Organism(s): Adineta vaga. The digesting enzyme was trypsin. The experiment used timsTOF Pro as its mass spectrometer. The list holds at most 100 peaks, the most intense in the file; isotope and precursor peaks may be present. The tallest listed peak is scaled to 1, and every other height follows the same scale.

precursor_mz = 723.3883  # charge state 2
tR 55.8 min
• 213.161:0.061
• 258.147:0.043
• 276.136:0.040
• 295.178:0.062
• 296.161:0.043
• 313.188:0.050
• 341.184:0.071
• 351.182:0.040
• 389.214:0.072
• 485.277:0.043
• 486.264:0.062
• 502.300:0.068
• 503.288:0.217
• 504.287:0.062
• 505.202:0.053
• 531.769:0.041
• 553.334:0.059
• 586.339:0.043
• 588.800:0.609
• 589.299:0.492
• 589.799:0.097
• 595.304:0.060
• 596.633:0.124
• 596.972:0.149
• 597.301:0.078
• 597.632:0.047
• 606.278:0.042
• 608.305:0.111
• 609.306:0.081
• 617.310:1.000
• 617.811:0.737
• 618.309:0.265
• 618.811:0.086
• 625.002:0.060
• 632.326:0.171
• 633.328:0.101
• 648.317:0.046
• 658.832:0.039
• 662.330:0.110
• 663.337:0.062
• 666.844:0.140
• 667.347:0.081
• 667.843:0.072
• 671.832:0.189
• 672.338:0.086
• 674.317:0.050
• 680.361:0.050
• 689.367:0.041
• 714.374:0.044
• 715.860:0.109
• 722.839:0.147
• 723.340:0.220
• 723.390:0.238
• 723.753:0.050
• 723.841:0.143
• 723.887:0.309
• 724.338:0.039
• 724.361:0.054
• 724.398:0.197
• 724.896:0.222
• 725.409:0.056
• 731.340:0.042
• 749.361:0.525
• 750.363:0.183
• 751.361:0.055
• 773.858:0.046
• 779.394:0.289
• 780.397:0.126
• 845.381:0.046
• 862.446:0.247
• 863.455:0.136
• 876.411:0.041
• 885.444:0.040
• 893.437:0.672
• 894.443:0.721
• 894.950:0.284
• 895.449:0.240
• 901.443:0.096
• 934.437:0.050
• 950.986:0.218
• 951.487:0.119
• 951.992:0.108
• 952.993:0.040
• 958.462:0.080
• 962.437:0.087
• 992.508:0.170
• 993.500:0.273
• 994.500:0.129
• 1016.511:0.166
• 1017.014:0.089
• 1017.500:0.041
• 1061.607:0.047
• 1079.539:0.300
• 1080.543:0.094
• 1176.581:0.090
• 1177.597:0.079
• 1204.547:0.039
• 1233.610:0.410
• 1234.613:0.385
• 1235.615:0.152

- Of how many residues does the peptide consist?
  The peptide is 13 residues long.

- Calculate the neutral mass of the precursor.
  Evaluating 2 × (m/z − 1.00728) gives 1444.762 Da.

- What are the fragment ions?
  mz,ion
213.161,b(2)
258.147,y(2)-H2O
341.184,internal VGPS
485.277,y(4)-H2O
503.288,y(4)
504.287,y(4) isotope
505.202,internal NFEN
553.334,b(6)
588.800,y(10)²⁺
589.299,y(10)²⁺ isotope
589.799,y(10)²⁺ 2nd isotope
608.305,y(11)-H2O²⁺
617.310,y(11)²⁺
617.811,y(11)²⁺ isotope
618.309,y(11)²⁺ 2nd isotope
618.811,y(11)²⁺ 3rd isotope
632.326,y(5)
633.328,y(5) isotope
666.844,y(12)²⁺
667.347,y(12)²⁺ isotope
667.843,y(12)²⁺ 2nd isotope
674.317,internal PSVNFE
714.374,precursor-H2O²⁺
723.390,precursor²⁺
723.887,precursor²⁺ isotope
779.394,y(6)
780.397,y(6) isotope
876.411,y(7)-NH3
893.437,y(7)
894.443,y(7) isotope
895.449,y(7) 2nd isotope
992.508,y(8)
1079.539,y(9)
1080.543,y(9) isotope
1176.581,y(10)
1233.610,y(11)
1234.613,y(11) isotope
1235.615,y(11) 2nd isotope

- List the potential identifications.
  LVGPSVNFENIEK (confident, 99%)

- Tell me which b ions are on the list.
  b2 and b6.

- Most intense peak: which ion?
  m/z: 617.310 | Ion: y(11)²⁺ | Description: the last 11 residues (GPSVNFENIEK), charge 2+